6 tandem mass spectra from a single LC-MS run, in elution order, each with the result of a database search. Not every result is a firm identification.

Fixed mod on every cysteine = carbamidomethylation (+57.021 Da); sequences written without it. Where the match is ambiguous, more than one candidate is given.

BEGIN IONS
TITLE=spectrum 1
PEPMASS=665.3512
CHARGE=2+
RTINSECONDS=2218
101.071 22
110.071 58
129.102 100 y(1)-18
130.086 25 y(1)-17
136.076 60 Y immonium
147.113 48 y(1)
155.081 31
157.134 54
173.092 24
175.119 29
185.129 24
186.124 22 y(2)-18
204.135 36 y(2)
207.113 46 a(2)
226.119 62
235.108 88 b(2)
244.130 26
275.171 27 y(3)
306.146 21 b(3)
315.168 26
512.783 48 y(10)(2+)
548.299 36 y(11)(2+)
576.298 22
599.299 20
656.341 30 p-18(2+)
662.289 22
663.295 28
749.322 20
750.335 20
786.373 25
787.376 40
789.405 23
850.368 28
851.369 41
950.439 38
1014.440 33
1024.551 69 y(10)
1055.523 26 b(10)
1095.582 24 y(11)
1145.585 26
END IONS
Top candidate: YAAPNRPVGEAGK (prob. 0.80)

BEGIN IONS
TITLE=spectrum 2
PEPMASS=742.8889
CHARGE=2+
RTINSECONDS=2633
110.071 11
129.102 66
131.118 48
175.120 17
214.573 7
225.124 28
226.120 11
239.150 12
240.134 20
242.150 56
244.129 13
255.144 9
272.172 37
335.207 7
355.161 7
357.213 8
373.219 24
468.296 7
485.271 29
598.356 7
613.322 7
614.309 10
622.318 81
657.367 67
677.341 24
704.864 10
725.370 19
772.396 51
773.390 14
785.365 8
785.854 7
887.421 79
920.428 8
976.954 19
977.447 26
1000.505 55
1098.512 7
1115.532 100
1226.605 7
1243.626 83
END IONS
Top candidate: no peptide assigned

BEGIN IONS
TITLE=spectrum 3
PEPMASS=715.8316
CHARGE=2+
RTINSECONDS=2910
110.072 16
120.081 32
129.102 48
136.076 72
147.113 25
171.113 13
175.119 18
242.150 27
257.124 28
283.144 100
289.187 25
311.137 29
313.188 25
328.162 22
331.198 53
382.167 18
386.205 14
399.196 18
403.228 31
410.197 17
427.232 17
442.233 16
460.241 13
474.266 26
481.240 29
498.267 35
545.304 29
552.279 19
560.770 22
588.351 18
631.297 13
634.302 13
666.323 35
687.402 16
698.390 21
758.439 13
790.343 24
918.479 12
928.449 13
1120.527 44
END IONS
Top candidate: no peptide assigned

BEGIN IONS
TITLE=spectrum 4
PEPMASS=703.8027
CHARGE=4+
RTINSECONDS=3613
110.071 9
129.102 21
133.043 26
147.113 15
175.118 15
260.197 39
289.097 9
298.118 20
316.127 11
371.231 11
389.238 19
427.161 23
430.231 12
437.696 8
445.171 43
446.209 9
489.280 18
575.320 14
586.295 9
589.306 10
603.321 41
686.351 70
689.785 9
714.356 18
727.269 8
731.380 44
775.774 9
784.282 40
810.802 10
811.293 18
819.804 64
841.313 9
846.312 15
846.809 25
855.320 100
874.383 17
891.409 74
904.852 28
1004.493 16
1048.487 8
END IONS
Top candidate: unknown

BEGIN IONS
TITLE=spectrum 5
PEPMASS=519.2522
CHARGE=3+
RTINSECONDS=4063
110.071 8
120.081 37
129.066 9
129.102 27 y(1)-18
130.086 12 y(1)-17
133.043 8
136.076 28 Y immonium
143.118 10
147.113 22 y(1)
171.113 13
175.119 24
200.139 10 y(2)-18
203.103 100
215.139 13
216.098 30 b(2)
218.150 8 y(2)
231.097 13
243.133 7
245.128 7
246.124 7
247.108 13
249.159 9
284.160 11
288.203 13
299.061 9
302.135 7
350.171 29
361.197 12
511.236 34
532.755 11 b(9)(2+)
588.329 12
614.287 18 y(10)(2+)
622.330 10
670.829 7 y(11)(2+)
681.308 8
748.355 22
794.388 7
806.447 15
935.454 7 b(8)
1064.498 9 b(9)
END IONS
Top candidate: TNIYEASREE[+14.0157]MAK (prob. 0.30); or TNIYEASRE[+14.0157]EMAK (prob. 0.30); or TNIYEASR[+14.0157]EEMAK (prob. 0.20)

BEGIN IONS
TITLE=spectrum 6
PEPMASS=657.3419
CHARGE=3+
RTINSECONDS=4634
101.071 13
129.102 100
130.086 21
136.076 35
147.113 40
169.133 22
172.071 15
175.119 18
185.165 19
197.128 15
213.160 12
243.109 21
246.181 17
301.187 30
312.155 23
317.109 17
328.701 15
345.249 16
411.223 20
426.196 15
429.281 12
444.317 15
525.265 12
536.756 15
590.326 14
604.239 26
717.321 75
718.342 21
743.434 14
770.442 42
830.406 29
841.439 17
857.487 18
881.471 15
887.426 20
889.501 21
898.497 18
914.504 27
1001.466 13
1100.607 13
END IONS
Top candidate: not identified

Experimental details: The biological material was derived from Dreissena rostriformis bugensis. Recorded for this sample: material: digestive gland. Digestion protease: trypsin. The measurements were made on Q Exactive HF-X.